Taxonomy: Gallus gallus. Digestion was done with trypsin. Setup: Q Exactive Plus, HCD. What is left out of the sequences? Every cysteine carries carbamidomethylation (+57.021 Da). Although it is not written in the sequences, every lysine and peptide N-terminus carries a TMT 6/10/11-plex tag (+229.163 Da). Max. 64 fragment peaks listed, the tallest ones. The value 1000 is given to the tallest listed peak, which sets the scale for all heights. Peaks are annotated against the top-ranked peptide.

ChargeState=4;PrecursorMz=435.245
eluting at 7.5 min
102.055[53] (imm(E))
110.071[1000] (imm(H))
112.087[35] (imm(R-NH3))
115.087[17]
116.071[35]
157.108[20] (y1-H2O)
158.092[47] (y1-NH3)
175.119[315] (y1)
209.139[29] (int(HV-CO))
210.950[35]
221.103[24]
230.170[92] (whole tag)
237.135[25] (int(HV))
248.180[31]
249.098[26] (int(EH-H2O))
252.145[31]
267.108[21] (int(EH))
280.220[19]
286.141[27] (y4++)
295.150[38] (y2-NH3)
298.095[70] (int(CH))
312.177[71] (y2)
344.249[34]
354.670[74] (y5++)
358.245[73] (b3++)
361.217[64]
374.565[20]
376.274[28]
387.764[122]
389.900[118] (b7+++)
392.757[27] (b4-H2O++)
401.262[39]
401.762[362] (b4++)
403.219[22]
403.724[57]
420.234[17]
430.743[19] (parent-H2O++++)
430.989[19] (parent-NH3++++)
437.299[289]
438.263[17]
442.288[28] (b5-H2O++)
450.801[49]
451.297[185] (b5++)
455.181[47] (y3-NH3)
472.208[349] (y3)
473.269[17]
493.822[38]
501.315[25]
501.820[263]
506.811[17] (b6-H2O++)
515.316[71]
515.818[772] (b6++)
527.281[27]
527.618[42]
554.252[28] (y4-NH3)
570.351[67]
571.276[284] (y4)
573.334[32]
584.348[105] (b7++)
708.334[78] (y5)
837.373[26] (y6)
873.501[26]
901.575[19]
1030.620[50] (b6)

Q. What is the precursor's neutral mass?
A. Neutral mass = 4 × (m/z − 1.00728) = 1736.951 Da.

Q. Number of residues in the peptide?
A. Number of residues: 11.

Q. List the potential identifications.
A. KGASVEHVCHR 99%